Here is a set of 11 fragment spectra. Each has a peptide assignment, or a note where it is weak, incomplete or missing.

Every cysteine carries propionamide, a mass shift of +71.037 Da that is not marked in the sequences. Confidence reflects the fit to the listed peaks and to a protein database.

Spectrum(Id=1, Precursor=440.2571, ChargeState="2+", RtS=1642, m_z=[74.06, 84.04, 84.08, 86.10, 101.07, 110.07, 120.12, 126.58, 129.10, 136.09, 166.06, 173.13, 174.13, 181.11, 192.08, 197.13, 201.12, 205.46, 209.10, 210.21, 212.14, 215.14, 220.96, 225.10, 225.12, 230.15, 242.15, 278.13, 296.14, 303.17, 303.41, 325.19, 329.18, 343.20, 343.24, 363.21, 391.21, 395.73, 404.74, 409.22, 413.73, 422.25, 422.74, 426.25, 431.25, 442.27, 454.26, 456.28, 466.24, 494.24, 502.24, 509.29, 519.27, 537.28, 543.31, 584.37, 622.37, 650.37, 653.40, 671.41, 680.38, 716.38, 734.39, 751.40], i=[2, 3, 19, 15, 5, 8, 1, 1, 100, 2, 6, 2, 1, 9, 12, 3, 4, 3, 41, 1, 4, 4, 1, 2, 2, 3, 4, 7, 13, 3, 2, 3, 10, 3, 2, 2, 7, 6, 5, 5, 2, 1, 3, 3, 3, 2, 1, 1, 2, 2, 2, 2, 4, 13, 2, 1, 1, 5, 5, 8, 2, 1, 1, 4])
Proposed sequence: no reliable match

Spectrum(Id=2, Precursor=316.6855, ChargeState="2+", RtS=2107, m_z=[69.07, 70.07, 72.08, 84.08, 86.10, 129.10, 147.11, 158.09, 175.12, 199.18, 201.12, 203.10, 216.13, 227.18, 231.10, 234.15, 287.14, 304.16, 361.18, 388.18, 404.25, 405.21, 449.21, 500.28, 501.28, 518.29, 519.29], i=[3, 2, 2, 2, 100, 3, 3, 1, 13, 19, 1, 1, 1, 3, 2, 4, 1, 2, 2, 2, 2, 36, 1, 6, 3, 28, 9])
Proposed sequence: unidentified

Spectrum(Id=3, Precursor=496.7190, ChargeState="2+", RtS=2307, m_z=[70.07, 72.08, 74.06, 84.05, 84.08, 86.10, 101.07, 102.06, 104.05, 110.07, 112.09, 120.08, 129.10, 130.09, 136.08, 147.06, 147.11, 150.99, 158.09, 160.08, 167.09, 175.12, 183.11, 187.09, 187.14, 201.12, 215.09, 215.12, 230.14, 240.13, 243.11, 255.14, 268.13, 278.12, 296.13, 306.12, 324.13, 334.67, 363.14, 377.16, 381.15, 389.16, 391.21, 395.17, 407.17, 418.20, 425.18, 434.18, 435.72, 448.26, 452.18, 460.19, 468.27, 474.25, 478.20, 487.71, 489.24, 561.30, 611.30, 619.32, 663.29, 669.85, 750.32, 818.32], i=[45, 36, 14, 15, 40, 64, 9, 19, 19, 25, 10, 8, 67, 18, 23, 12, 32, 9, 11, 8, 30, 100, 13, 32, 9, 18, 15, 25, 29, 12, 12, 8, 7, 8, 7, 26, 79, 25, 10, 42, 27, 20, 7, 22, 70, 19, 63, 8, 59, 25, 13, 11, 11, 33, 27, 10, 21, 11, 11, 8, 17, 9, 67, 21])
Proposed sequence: unidentified

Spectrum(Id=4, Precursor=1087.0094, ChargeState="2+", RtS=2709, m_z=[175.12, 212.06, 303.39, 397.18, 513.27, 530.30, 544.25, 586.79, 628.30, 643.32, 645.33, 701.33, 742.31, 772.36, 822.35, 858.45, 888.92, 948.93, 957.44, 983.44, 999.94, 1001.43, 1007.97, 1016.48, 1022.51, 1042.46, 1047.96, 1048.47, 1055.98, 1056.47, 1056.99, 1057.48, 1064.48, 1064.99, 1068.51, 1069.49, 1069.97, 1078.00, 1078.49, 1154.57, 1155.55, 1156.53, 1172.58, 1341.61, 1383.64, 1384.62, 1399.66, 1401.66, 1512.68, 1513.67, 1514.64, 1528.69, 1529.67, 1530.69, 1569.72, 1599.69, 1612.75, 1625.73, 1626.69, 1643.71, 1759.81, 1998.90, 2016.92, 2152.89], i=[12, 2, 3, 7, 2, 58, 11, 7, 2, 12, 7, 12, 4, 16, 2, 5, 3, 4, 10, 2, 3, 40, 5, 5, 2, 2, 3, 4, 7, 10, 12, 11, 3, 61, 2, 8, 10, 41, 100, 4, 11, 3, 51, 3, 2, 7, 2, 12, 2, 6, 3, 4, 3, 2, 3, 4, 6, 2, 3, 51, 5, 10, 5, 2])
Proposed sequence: no reliable match

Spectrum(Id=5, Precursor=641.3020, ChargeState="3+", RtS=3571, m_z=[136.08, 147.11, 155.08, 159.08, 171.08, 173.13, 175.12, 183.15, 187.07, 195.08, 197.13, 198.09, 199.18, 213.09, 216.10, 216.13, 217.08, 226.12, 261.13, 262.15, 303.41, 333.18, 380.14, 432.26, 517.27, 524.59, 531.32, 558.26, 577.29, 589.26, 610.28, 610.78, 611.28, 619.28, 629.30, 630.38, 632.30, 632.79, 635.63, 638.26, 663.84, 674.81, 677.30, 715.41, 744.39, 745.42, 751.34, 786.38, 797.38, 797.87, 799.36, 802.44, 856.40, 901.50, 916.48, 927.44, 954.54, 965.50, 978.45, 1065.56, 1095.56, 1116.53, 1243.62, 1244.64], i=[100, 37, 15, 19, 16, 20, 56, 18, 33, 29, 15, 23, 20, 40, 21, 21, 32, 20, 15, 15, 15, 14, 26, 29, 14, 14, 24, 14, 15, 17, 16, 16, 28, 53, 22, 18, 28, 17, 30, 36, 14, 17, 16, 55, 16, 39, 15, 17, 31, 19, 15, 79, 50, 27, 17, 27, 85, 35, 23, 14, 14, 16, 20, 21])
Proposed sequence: QSISYDLHTEQCIADK
Probability: 40%
Lower-ranked matches: nothing close
Explained peaks:
136.08 → immonium Y
147.11 → y1
198.09 → b2-H2O
216.10 → b2
333.18 → y3
558.26 → y9²⁺
635.63 → prec-NH3³⁺
797.38 → y13²⁺
927.44 → b8-NH3
978.45 → y8

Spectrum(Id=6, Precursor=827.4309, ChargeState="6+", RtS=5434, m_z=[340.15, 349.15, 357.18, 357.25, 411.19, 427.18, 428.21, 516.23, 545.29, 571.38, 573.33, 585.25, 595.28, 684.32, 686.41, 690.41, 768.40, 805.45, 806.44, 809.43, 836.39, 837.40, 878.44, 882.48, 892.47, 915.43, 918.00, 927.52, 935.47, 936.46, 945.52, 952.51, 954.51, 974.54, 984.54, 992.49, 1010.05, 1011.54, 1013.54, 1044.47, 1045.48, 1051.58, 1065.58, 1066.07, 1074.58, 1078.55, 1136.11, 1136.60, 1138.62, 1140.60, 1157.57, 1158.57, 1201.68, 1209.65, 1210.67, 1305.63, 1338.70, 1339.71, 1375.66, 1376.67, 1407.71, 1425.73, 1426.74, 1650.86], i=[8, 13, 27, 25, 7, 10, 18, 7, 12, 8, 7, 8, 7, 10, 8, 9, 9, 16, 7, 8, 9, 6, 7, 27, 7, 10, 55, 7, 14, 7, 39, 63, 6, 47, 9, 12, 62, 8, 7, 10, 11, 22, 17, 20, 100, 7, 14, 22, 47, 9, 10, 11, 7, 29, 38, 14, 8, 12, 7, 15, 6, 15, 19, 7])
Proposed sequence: none found

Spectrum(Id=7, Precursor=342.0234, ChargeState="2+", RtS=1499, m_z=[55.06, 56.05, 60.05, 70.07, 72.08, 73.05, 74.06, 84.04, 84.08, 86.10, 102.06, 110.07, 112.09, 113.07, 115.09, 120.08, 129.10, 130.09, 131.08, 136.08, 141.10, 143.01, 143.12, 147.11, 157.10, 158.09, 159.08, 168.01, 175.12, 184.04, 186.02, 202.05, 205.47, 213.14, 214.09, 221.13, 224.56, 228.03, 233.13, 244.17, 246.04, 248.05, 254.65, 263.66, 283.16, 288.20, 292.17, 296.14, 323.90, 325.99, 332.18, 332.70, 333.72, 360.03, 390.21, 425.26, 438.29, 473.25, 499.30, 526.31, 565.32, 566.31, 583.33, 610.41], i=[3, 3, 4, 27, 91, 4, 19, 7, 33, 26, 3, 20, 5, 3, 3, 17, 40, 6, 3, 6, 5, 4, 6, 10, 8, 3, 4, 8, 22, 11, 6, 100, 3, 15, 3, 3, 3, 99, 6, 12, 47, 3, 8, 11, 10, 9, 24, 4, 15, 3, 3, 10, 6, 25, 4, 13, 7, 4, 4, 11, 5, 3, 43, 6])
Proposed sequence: unknown

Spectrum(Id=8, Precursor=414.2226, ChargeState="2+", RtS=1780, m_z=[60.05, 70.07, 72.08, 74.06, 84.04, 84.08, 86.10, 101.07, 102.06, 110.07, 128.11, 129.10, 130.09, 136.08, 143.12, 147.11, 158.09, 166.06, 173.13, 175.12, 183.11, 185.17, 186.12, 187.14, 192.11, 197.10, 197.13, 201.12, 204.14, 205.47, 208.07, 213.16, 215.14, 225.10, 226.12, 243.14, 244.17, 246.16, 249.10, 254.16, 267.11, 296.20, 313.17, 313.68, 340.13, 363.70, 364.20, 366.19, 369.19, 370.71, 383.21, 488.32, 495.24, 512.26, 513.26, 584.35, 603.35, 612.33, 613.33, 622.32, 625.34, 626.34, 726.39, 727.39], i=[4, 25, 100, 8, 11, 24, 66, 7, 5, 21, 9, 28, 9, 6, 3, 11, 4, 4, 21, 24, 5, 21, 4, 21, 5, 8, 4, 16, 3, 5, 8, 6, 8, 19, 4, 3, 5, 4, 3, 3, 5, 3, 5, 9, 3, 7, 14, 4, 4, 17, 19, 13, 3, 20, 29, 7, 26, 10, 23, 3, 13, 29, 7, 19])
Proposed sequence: SHDTLVR
Probability: 45%
Lower-ranked matches: nothing close
Explained peaks:
60.05 → a1
72.08 → immonium V
74.06 → immonium T
86.10 → immonium L/I
110.07 → immonium H
158.09 → y1-NH3
175.12 → y1
197.10 → a2
225.10 → b2
340.13 → b3
370.71 → y6²⁺
488.32 → y4
603.35 → y5

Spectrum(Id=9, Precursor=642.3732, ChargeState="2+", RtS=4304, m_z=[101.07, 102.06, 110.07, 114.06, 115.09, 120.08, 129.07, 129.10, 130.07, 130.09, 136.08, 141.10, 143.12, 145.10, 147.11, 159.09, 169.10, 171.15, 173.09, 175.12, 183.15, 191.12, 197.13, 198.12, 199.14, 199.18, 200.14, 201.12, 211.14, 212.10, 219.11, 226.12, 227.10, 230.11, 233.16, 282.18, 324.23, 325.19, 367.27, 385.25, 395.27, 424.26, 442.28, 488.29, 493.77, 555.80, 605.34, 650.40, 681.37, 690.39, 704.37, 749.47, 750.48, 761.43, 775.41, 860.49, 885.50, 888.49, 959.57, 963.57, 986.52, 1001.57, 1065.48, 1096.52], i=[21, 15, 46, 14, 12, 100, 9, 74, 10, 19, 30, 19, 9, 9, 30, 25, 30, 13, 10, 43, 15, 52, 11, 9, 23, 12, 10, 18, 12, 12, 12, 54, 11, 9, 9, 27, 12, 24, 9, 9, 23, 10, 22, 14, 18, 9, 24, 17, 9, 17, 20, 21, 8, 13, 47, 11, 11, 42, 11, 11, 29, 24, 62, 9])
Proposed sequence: VVVPELSAGVASR
Probability: 30%
Lower-ranked matches: nothing close
Explained peaks:
102.06 → immonium E
171.15 → a2
175.12 → y1
199.14 → b2
367.27 → a4
395.27 → b4
493.77 → y10²⁺
986.52 → y10

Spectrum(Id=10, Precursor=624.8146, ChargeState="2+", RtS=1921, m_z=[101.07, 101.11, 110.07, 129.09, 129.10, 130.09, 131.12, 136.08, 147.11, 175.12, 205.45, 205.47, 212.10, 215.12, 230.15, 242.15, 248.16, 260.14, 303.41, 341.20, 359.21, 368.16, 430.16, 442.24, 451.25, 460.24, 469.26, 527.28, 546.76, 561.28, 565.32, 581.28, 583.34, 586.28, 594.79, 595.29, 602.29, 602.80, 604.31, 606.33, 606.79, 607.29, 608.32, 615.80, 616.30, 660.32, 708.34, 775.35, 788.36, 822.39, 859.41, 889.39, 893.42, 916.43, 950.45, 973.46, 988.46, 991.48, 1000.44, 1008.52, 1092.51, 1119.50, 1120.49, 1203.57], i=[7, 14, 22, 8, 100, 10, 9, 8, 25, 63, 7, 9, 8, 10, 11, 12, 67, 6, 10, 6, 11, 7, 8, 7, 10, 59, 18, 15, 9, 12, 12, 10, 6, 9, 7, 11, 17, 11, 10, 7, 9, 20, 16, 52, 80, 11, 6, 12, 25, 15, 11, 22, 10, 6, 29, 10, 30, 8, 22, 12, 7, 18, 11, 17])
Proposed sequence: no peptide assigned

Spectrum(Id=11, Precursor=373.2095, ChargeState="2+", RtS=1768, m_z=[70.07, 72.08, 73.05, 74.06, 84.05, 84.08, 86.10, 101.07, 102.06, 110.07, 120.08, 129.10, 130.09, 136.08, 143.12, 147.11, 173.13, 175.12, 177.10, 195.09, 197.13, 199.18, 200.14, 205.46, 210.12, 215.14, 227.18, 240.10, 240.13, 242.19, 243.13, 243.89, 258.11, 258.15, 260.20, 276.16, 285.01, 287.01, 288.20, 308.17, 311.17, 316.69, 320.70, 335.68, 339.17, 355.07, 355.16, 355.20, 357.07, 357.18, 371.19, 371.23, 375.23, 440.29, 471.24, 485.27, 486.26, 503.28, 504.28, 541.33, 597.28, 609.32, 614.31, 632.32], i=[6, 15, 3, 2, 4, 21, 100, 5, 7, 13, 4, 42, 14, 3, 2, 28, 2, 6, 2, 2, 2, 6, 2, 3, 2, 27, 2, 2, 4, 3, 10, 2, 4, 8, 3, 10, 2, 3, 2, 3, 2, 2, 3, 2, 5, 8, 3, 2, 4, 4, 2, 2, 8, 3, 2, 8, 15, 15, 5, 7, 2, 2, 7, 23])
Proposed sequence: unassigned

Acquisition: Organism: Homo sapiens. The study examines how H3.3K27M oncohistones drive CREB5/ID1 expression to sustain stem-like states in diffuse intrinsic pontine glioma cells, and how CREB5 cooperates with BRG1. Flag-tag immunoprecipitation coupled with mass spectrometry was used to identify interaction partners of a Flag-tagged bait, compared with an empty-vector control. Experimental condition: material: anti-Flag immunoprecipitate from whole-cell lysate; extract: Flag affinity pull-down, SDS-PAGE gel bands. Protease used: trypsin. Run on Q Exactive HF, fragmented with HCD.